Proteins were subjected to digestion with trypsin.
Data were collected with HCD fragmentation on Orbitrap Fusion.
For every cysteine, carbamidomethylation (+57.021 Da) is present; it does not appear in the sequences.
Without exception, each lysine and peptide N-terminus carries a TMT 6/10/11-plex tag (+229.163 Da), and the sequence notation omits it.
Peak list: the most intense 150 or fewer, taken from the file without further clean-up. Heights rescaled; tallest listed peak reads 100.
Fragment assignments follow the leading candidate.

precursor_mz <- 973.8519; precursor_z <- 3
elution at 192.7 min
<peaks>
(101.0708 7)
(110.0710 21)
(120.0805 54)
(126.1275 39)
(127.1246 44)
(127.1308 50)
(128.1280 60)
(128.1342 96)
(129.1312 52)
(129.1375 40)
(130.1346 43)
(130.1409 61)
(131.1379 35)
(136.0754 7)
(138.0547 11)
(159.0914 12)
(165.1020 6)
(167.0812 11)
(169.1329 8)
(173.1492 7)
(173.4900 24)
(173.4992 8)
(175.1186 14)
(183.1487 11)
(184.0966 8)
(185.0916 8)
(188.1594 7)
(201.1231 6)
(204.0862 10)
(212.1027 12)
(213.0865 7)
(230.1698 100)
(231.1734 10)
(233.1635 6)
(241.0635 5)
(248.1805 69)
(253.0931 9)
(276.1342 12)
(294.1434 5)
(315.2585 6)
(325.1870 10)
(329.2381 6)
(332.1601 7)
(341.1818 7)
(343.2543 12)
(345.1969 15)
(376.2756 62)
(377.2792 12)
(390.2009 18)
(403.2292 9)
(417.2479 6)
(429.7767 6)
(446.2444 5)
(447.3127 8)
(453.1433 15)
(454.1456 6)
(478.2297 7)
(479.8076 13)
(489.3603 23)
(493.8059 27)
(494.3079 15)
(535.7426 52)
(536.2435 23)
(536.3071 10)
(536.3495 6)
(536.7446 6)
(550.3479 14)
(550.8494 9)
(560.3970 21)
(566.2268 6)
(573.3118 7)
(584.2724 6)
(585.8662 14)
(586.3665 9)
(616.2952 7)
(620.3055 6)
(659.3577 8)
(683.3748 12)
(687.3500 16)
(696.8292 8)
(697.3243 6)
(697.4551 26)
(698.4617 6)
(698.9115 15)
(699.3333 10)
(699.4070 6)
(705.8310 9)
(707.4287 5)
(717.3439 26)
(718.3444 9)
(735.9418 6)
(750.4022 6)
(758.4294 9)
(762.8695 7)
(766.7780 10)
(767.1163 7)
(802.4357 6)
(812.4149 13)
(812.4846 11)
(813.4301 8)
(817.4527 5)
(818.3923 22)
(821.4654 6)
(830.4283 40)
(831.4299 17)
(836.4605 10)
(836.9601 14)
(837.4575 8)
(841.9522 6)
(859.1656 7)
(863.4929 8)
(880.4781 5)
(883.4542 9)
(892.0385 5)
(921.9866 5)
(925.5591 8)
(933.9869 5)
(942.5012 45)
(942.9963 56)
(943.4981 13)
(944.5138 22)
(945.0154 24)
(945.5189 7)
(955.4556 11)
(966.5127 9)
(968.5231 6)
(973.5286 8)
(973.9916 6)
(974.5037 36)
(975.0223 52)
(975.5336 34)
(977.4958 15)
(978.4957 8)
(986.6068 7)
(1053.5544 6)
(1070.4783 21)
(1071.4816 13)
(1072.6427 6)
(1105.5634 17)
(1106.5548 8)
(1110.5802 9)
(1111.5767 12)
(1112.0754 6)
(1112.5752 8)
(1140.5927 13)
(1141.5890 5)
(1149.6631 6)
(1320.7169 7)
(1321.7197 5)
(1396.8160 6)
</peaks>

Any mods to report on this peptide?
No modifications to list.

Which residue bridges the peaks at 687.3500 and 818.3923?
That is a gap of 131.0423, so it matches methionine (M) (residue mass 131.0405).

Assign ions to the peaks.
376.2756 [y1]; 489.3603 [y2]; 560.3970 [y3]; 697.4551 [y4]; 812.4846 [y5]; 925.5591 [y6]; 1072.6427 [y7]; 1396.8160 [y10]; 698.9115 [y10++]; 345.1969 [b1]; 573.3118 [b3]; 687.3500 [b4]; 818.3923 [b5]; 955.4556 [b6]; 478.2297 [b6++]; 1070.4783 [b7]; 535.7426 [b7++]; 584.2724 [b8++]; 705.8310 [b11++]; 696.8292 [b11-H2O++]; 659.3577 [a4]; 325.1870 [LPN internal]; 341.1818 [PVSG internal]; 110.0710 [immonium H]; 120.0805 [immonium F]; 230.1698 [tag ion]; 126.1275 [reporter]; 127.1246 [reporter]; 127.1308 [reporter]; 128.1280 [reporter]; 128.1342 [reporter]; 129.1312 [reporter]; 129.1375 [reporter]; 130.1346 [reporter]; 130.1409 [reporter]; 131.1379 [reporter]; 231.1734 [tag ion isotope]; 377.2792 [y1 isotope]; 536.2435 [b7++ isotope]; 536.7446 [b7++ 2nd isotope]; 697.3243 [b11-H2O++ isotope]; 698.4617 [y4 isotope]; 699.4070 [y10++ isotope]; 1071.4816 [b7 isotope]

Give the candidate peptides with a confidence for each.
#1 DVENMHDPVSGLPNLFLDHALK (99%)

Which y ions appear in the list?
y1, y2, y3, y4, y5, y6, y7 and y10.

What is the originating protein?
Nebulette isoform 1 (A0A480EV78), residues 272 to 293 (shared; other genes: 2).